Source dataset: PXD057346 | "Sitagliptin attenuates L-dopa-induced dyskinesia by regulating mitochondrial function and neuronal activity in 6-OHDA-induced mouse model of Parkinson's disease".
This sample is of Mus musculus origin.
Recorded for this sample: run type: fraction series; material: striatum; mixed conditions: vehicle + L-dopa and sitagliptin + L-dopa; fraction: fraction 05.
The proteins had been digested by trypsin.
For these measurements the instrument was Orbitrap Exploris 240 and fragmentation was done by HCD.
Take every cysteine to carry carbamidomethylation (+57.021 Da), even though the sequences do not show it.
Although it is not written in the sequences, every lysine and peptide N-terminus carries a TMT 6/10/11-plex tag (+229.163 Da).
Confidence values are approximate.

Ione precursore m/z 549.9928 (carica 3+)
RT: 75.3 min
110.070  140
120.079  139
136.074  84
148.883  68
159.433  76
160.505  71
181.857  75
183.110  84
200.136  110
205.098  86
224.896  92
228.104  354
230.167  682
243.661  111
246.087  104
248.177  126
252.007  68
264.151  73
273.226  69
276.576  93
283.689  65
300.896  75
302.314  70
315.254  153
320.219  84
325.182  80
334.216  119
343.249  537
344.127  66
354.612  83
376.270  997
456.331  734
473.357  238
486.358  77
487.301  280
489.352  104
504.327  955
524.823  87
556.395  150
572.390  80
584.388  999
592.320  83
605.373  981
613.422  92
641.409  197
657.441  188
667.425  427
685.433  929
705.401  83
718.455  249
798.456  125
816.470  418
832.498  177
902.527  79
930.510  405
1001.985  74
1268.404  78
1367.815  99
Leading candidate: LLQTMNLTQK [0.99]
PTMs: only the fixed ones | Chemical formula: C67[13C]8H132N16[15N]2O20S | Monoisotopic mass: 1646.9795 Da | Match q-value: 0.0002 | Protein match: WASH complex subunit 4 (Washc4, Q3UMB9) | Protein positions: 1102-1111 | Taxon: Mus musculus | Observed mass: 1646.957 Da | Order not shown by the fragments: none
Assignments: y1 (376.270), y2 (504.327), y3 (605.373), y4 (718.455), y5 (832.498), b1 (343.249), b2 (456.331), b3 (584.388), b4 (685.433), b5 (816.470), b6 (930.510), y2-NH3 (487.301), b4-H2O (667.425), b5-H2O (798.456), a1 (315.254), a3 (556.395), a4 (657.441), int MN (246.087), cleaved tag (230.167)